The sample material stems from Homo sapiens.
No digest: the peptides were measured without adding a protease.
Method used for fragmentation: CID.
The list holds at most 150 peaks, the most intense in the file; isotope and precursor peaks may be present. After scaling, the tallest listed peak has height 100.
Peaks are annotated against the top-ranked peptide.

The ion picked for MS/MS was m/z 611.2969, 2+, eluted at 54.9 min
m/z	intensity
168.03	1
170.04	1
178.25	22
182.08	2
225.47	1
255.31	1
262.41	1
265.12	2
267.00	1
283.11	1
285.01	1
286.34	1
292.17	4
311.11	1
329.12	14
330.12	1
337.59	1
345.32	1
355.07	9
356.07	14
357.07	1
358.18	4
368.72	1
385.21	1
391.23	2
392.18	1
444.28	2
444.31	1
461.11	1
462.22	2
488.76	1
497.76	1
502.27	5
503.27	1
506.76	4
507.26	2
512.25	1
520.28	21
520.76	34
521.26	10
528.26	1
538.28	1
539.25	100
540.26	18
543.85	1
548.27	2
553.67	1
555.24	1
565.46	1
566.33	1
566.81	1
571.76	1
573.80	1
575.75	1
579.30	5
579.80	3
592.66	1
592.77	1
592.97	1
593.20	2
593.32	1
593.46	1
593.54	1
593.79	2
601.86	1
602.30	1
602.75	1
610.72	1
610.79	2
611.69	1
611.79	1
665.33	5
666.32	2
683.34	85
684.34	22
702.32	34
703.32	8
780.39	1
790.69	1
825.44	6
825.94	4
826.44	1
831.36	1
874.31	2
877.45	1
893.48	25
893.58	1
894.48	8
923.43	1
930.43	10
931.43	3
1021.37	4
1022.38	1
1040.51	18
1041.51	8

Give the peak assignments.
y1: 182.08
y2: 329.12
y4: 539.25
y5: 702.32
y6: 831.36
y7: 930.43
b2: 292.17
b3: 391.23
b4: 520.28
b5: 683.34
b6: 780.39
b7: 893.48
b8: 1040.51
b8^2: 520.76
y2-64: 265.12
y2-18: 311.11
b4-18: 502.27
b5-18: 665.33
precursor-64^2: 579.30
internal-PIM(+15.99): 358.18
internal-VEY: 392.18
y2 M+1: 330.12
b4-18 M+1: 503.27
b8^2 M+1: 521.26
y4 M+1: 540.26
precursor-64^2 M+1: 579.80
b5 M+1: 684.34
y5 M+1: 703.32
b7 M+1: 894.48
y7 M+1: 931.43
b8 M+1: 1041.51

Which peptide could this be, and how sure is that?
YKVEYPIM(+15.99)Y
Confidence in the match: high

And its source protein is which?
Glutathione S-transferase 3, mitochondrial (MGST3, O14880), residues 36 to 44.